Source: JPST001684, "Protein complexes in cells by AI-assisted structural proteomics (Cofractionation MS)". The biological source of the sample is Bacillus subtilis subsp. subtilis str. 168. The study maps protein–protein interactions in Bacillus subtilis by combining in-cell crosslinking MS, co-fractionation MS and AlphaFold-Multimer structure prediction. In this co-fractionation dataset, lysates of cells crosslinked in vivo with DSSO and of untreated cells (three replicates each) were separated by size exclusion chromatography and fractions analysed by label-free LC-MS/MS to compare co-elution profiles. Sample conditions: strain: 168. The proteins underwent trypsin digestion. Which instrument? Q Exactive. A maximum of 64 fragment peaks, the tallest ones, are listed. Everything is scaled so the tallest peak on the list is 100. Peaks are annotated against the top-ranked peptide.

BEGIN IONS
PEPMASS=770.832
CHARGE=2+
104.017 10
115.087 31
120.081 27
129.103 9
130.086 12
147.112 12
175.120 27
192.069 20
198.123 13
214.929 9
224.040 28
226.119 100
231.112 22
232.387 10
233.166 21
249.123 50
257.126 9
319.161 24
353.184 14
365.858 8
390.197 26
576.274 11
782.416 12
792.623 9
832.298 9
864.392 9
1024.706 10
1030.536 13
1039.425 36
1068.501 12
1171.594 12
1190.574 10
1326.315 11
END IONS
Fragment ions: 147.112 y1 +K, 319.161 y3 +GD, 390.197 y4 +A, 576.274 y5 +W, 1039.425 y9, 129.103 y1-H2O, 130.086 y1-NH3, 249.123 a2, 120.081 imm F
Candidate: EFPQMNSMWAGDK
P(correct): 0.90
Calculated mass: 1539.6486 Da | Bonds covered: 5 of 12 | Source protein: Lipoamide acyltransferase component of branched-chain alpha-keto acid dehydrogenase complex (bfmBB, P37942) | Residues: 266-278 | Stretches of unproven order: E1-Q4, M5-M8, G11-D12